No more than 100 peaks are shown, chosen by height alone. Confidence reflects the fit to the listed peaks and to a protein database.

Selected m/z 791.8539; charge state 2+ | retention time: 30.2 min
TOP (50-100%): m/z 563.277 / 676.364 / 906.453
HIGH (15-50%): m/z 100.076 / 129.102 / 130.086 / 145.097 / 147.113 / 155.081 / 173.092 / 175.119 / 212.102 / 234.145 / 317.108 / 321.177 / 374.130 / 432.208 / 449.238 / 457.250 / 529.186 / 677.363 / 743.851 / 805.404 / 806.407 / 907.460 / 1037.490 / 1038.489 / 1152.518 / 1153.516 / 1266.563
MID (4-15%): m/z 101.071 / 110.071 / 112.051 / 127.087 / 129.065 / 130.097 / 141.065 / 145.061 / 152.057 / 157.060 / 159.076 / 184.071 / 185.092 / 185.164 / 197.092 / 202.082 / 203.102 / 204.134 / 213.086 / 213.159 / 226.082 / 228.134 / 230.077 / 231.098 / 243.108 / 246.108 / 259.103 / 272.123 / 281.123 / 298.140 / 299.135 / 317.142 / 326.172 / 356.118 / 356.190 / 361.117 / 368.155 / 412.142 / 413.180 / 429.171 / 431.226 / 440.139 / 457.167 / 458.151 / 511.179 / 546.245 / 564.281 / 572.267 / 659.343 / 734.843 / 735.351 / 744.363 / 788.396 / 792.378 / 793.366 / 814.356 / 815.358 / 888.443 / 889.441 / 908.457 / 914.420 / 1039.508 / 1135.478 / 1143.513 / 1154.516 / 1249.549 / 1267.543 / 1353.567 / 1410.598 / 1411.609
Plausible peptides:
#1 ATGSNDMTELNQSSK	0.99
Mods: none | Elemental formula: C61H103N19O28S | Theoretical neutral mass: 1581.6941 Da | Error: -0.5 ppm | Matched intensity: 73% | Bonds covered: 12 of 14 | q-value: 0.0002 | Taxon: Drosophila melanogaster | Measured neutral mass: 1581.693 Da | Order taken from the database: A1-T2, G3-S4
Ion assignments:
  906.45 y8
  563.28 y5
  676.36 y6
  907.46 y8 iso1
  321.18 y3
  1037.49 y9
  805.40 y7
  1152.52 y10
  212.10 b3-H2O
  129.10 y1-H2O
  173.09 b2
  145.10 a2
  234.15 y2
  449.24 y4
  806.41 y7 iso1
  1038.49 y9 iso1
  1153.52 y10 iso1
  155.08 b2-H2O
  147.11 y1
  529.19 b6-NH3
  1266.56 y11
  677.36 y6 iso1
  432.21 y4-NH3
  374.13 internal GSND
  130.09 y1-NH3
  317.11 internal SND
  101.07 imm. Q
  231.10 internal TE
  230.08 internal ND
  243.11 internal NQ
  213.09 internal TE-H2O
  564.28 y5 iso1
  431.23 y4-H2O
  202.08 internal SN
  546.25 y5-NH3
  145.06 internal GS
  317.14 b4
  159.08 internal TG
  299.14 b4-H2O
  1154.52 y10 iso2
  888.44 y8-H2O
  361.12 internal NDM
  141.07 internal TG-H2O
  908.46 y8 iso2
  228.13 internal LN
  889.44 y8-H2O iso1
  259.10 internal GSN
  246.11 internal TGS
  203.10 internal TE-CO
  356.19 internal LNQ
  413.18 b5-H2O
  184.07 internal SN-H2O

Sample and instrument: The specimen is from Drosophila melanogaster. Protein cleavage by trypsin. Fragmentation by HCD; spectra measured on Q Exactive.